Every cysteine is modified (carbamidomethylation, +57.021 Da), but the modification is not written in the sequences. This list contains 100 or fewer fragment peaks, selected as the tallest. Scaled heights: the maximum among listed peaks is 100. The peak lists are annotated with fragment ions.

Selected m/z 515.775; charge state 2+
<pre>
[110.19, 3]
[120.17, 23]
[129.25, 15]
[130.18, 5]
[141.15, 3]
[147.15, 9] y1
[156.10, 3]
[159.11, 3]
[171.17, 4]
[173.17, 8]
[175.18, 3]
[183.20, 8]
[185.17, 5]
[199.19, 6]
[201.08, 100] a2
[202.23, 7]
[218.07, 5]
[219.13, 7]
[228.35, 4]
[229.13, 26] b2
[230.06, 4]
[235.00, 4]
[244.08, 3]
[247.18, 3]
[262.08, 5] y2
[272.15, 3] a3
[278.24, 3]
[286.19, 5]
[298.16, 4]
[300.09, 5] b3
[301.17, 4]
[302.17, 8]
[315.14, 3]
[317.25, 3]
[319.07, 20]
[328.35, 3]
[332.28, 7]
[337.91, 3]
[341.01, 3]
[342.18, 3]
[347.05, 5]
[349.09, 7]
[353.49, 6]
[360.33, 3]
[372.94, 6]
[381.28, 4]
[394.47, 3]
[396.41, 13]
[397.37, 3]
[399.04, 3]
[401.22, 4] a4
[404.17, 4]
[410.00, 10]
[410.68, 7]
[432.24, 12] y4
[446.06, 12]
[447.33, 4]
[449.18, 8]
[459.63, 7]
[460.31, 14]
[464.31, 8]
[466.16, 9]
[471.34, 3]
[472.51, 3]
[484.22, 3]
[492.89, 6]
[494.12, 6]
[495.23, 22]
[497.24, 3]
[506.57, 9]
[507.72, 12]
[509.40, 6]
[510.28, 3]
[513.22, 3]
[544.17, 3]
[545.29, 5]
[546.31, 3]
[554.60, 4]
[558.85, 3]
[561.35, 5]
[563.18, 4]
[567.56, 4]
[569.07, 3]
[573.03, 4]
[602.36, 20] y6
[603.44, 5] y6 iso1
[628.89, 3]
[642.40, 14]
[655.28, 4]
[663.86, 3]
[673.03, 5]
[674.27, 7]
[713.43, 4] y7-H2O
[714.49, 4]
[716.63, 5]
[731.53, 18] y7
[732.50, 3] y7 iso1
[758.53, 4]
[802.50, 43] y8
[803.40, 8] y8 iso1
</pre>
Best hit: DIAEGLGLDK
Est. probability: 98%
Other possibilities: none
Theoretical neutral mass: 1029.5342 Da; Intensity explained: 35%; Bond coverage: 6 of 9; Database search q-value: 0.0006; Observed mass: 1029.535 Da

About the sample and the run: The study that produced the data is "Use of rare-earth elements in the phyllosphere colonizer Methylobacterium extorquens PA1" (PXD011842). Organism(s): Methylorubrum extorquens PA1. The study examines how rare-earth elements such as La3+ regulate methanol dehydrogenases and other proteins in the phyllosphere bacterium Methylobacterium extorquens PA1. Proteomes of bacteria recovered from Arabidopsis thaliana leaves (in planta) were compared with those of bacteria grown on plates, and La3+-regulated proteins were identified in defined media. Conditions of this sample: strain: PA1; material: bacterial cells; setting: in planta (Arabidopsis thaliana phyllosphere). The proteins underwent trypsin digestion. Fragmentation: HCD; instrument: Orbitrap Fusion. The fragment scans are low resolution (about ±0.5 m/z).